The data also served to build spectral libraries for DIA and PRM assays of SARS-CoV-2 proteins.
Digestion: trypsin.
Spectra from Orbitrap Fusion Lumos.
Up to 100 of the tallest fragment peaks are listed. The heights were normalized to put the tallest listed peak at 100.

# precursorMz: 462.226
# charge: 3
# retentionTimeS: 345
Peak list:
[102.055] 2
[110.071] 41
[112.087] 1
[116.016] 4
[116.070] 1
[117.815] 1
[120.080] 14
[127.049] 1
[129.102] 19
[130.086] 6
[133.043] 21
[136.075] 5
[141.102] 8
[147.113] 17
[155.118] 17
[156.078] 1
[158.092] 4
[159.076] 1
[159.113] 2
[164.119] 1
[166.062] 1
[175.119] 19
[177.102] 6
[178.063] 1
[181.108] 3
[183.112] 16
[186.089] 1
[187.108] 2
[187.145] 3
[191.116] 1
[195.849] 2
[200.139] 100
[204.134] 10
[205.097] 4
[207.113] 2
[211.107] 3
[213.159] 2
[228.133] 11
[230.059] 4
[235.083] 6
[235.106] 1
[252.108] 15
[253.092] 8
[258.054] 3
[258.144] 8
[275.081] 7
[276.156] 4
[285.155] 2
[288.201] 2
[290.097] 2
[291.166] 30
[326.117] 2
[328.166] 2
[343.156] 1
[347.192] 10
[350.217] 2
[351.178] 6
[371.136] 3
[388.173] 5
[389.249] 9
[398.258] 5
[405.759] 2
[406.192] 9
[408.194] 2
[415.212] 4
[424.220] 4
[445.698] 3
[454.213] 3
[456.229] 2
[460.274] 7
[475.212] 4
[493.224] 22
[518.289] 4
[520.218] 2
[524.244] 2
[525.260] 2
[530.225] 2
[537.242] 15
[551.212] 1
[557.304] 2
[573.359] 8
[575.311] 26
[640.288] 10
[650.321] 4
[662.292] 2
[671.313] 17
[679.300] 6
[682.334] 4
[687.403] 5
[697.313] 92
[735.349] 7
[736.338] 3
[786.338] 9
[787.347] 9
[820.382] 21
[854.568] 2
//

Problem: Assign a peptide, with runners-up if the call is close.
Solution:
#1 NHVGELC[Carbamidomethyl]GETLR, probability 99%

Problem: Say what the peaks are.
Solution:
110.071	imm. H
575.311	y5
133.043	imm. C(cam)
175.119	y1
537.242	b5
252.108	b2
389.249	y3
735.349	y6
235.083	b2-NH3
351.178	b3
518.289	y4
650.321	b6
158.092	y1-NH3
408.194	b4
288.201	y2
520.218	b5-NH3
456.229	p-H2O 3+
557.304	y5-H2O
102.055	imm. E
112.087	imm. R-NH3